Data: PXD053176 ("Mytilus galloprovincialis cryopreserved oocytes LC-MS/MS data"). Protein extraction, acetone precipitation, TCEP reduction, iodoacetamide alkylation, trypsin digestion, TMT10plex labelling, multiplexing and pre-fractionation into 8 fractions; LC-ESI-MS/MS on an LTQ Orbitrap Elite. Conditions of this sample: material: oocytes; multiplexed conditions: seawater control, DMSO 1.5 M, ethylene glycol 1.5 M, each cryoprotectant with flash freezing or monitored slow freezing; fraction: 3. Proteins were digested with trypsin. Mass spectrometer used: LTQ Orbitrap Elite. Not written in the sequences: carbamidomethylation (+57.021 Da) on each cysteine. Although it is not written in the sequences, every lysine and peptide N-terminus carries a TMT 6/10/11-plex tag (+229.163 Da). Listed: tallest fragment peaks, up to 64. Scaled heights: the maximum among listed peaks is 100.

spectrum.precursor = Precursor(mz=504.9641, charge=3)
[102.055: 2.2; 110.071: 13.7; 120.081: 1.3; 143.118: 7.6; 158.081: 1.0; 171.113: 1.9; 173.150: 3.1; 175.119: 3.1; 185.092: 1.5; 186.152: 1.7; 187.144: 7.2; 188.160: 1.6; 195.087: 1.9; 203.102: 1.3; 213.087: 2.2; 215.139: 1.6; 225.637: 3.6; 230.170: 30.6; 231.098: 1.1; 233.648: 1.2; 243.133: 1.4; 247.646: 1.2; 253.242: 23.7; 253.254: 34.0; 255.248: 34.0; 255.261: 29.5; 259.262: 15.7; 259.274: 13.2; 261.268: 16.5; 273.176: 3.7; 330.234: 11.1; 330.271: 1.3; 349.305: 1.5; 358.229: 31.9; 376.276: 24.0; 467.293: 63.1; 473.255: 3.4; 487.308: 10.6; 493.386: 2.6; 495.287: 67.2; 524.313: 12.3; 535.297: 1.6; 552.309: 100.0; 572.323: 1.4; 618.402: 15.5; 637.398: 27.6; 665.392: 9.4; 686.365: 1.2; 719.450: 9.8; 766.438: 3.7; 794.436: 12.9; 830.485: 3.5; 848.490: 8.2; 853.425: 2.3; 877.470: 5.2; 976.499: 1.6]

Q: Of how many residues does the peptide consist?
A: It has 9 residues.

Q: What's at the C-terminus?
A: Residue: lysine (K).

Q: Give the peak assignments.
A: 376.28 -> y1 +K, 618.40 -> y3 +IE, 719.45 -> y4 +T, 848.49 -> y5 +E, 358.23 -> b1 +Q, 495.29 -> b2 +H, 552.31 -> b3 +G, 665.39 -> b4 +I, 794.44 -> b5 +E, 487.31 -> y2-H2O, 830.49 -> y5-H2O, 877.47 -> b6-H2O, 330.23 -> a1, 467.29 -> a2, 524.31 -> a3, 637.40 -> a4, 766.44 -> a5, 143.12 -> int. GI-CO, 171.11 -> int. GI, 187.14 -> int. TI-CO, 195.09 -> int. HG, 203.10 -> int. ET-CO, 213.09 -> int. ET-H2O, 215.14 -> int. TI, 231.10 -> int. ET, 243.13 -> int. IE, 102.06 -> imm E, 110.07 -> imm H, 230.17 -> tag ion

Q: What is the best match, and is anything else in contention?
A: QHGIETIEK
Certainty: 0.99

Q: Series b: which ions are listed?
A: b1, b2, b3, b4 and b5.